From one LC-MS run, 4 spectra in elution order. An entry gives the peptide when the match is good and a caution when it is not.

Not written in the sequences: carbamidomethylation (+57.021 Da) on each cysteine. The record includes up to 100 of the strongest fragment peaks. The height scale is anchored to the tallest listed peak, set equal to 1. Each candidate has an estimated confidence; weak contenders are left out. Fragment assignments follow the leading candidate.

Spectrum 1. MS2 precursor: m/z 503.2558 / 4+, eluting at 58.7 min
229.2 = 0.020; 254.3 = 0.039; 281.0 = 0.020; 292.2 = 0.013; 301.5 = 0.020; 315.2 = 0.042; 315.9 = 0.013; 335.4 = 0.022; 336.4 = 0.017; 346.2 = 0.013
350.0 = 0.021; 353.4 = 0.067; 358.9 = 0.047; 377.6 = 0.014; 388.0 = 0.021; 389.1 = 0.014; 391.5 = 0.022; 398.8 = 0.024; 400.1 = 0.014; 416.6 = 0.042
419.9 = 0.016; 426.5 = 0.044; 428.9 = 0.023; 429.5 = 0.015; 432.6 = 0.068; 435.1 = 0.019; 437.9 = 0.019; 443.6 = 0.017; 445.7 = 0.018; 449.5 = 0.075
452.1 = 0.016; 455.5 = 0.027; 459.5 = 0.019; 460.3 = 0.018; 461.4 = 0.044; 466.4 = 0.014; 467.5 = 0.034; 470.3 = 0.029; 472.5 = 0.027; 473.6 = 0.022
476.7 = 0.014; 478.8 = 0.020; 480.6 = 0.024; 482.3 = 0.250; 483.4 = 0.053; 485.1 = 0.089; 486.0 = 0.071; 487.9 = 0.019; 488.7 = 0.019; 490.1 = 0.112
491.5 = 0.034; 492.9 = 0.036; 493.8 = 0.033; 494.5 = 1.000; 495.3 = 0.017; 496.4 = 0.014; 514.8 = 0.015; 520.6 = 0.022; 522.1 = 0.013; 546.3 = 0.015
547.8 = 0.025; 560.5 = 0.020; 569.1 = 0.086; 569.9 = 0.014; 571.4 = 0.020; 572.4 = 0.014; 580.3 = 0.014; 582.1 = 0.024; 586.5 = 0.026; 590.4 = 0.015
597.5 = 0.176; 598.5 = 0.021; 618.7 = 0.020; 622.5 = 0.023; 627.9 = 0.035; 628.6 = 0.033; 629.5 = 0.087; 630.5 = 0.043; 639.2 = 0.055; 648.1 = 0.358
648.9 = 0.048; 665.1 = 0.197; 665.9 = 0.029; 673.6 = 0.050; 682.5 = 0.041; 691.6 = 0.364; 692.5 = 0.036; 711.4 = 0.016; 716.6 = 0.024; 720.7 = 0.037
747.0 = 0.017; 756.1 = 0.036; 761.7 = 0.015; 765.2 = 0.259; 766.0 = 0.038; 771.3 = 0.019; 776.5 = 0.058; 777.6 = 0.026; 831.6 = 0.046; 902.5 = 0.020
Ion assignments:
470.3 → y3 +HWK
571.4 → y4 +T
831.6 → y6 +PY
569.1 → y9^2+ +PHA
597.5 → y10^2+ +G
648.1 → y11^2+ +T
691.6 → y12^2+ +S
765.2 → y13^2+ +F
254.3 → b2 +RP
353.4 → b3 +V
482.3 → b4 +E
629.5 → b5 +F
483.4 → b4 13C
630.5 → b5 13C
Putative peptide: RPVEFSTGPHAPYTHWK - 99%
Mods: none
Monoisotopic mass: 2008.9908 Da

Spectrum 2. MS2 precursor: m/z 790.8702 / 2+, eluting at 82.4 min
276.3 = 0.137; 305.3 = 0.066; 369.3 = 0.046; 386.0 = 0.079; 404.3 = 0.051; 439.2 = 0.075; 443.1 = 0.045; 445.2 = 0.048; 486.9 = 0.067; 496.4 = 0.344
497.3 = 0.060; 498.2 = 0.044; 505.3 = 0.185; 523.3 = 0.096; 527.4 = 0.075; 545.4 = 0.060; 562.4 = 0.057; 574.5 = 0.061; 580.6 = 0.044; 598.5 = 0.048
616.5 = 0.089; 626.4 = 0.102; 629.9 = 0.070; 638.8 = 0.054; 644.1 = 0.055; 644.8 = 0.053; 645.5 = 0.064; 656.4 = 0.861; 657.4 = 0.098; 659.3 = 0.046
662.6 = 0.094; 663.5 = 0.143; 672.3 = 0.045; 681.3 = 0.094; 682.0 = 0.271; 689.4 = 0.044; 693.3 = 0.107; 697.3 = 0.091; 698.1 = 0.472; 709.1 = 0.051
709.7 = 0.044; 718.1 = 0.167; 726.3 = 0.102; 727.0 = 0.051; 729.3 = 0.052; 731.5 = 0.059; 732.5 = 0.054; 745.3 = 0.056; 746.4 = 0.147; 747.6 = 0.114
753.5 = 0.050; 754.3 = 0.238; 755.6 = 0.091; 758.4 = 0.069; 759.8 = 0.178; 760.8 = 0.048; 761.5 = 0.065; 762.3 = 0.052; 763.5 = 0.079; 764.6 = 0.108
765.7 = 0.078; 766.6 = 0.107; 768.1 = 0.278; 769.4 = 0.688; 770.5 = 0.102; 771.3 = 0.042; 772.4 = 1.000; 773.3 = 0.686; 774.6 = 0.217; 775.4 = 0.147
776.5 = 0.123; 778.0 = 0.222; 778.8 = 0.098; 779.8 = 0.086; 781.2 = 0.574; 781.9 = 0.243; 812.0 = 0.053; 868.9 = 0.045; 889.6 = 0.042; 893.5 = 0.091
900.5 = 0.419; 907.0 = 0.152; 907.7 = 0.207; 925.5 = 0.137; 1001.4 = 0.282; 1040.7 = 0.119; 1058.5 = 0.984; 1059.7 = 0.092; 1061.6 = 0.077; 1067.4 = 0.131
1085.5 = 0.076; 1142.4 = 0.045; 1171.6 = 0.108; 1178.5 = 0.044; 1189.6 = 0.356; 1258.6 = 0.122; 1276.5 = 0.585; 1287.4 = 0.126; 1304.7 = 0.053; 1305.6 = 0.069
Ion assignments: none
Putative peptide: none found

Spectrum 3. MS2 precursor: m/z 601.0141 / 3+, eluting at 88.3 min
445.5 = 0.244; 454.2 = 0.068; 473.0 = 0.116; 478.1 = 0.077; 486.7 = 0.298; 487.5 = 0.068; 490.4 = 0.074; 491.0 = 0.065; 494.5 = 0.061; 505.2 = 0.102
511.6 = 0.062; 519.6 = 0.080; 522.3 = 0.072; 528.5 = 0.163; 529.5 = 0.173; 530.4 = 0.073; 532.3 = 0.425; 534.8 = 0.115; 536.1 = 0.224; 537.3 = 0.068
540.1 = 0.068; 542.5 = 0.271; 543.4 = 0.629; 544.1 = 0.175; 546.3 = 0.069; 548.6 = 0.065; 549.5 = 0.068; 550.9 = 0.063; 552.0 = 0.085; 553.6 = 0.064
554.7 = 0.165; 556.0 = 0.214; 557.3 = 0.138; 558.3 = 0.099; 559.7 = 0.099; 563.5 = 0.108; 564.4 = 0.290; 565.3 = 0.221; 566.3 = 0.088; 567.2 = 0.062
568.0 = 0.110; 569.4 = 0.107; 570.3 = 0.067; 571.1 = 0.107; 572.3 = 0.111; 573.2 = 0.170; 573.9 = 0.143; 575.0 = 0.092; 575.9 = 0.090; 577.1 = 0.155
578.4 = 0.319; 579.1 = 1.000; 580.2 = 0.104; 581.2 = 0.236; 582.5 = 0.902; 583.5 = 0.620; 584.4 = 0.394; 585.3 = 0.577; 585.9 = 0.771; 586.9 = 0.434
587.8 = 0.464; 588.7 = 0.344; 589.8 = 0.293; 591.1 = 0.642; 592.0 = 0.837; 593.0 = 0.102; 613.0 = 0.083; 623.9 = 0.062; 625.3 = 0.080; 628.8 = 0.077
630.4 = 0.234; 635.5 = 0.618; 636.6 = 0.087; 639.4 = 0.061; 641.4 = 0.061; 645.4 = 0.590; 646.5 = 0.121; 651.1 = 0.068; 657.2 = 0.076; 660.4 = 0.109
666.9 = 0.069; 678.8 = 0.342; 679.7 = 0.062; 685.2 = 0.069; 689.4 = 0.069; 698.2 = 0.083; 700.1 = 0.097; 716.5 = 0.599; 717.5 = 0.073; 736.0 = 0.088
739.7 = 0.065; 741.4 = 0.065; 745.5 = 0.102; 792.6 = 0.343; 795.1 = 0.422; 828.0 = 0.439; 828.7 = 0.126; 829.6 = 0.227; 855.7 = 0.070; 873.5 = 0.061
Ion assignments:
445.5 → y4
532.3 → y5 +S
645.4 → y6 +L
716.5 → y7 +A
829.6 → y8 +L
873.5 → b7
486.7 → b8^2+ +V
543.4 → b9^2+ +L
579.1 → b10^2+ +A
635.5 → b11^2+ +L
678.8 → b12^2+ +S
736.0 → b13^2+ +N
792.6 → b14^2+ +L
828.0 → b15^2+ +A
646.5 → y6 13C
717.5 → y7 13C
Putative peptide: KKENELMVLALSNLAK - 99%
Mods: none
Monoisotopic mass: 1800.0179 Da

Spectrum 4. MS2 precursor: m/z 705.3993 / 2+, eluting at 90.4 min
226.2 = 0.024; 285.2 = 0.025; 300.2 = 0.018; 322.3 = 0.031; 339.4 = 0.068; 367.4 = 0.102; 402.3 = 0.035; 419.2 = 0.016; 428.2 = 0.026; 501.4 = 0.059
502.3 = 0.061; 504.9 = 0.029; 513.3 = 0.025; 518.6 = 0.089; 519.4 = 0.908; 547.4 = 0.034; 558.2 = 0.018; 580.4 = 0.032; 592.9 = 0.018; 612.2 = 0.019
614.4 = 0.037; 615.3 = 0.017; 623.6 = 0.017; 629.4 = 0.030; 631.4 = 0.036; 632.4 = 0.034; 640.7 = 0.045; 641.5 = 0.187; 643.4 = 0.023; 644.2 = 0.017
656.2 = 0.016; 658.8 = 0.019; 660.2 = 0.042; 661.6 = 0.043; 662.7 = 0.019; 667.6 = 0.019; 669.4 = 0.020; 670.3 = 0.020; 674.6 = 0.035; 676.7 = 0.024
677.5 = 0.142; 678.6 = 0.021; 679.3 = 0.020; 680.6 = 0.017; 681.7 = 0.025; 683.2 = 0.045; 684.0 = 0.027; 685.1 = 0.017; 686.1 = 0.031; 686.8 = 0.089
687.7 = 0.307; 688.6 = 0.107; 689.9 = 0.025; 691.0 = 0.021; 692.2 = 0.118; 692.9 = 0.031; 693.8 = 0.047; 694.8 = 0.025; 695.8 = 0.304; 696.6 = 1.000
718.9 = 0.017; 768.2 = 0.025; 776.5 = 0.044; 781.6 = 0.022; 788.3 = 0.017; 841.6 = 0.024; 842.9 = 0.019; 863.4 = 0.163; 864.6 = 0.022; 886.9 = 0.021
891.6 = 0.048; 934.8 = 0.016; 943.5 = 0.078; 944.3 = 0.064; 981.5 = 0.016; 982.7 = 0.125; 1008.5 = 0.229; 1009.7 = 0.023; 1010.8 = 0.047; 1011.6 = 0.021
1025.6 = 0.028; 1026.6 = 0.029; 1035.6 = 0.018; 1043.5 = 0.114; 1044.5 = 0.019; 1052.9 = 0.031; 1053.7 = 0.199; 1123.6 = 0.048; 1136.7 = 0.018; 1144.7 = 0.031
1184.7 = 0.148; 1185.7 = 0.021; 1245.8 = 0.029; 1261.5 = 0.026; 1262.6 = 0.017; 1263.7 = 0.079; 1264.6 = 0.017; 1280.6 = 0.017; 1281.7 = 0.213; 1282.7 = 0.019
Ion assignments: none
Putative peptide: none found

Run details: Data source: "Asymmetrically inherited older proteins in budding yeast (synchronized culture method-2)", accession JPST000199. The origin of the sample is Saccharomyces cerevisiae. Recorded for this sample: run type: fraction series; material: daughter cells; time: one synchronized cell cycle from virgin G1 cells; fraction: 22. Enzymatic digestion was performed using trypsin. The peptides were measured on LTQ Orbitrap. Fragment masses are of low resolution, good to about 0.5 m/z.